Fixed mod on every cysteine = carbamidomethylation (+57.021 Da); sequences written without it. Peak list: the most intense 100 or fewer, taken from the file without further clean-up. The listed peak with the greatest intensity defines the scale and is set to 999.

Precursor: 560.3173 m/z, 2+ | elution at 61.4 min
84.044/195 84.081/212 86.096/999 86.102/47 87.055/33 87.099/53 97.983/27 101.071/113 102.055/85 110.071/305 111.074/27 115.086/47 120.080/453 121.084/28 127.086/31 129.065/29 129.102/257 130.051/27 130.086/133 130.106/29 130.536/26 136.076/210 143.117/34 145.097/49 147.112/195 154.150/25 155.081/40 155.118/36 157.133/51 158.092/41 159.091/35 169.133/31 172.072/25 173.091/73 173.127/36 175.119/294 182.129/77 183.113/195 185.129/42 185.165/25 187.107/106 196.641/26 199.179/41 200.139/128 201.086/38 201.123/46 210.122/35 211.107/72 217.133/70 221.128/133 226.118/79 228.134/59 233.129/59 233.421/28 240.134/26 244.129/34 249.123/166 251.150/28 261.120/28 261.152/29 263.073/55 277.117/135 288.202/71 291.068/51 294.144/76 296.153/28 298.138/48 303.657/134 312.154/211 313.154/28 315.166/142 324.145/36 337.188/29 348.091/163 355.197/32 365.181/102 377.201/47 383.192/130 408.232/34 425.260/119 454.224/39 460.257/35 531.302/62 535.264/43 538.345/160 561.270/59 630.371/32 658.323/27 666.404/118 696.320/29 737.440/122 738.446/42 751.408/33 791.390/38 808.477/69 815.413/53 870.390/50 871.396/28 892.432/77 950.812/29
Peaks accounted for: 86.096 Imm-L/I | 110.071 Imm-H | 175.119 y1 | 312.154 b3 | 183.113 a2 | 84.044 a1 | 538.345 y4 | 383.192 b4 | 737.440 y6 | 425.260 y3 | 666.404 y5 | 101.071 Imm-Q | 365.181 b4-H2O | 226.118 internal TAA-H2O | 294.144 b3-H2O | 211.107 b2 | 288.202 y2 | 808.477 y7 | 87.099 Imm-L/I+i | 738.446 y6+i | 158.092 y1-NH3 | 454.224 b5 | 244.129 internal TAA | 408.232 y3-NH3 | 355.197 a4 | 313.154 b3+i | 111.074 Imm-H+i
Assignment: [-17.0265]-QVTAAQLHLR
Estimated probability: 99%
PTMs: cyclisation to pyroglutamate on the N-terminus | Explained intensity: 43% | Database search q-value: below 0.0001 | Protein match: Large ribosomal subunit protein uL13m (MRPL13, Q9BYD1) | Position in protein: 89-98 | Species: Homo sapiens | Residues the ladder does not order: Q1-V2

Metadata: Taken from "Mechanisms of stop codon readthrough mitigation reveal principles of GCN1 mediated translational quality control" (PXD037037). The study's record names Caenorhabditis elegans and Homo sapiens. The digestion used trypsin. How were the spectra acquired? On Q Exactive HF, using HCD.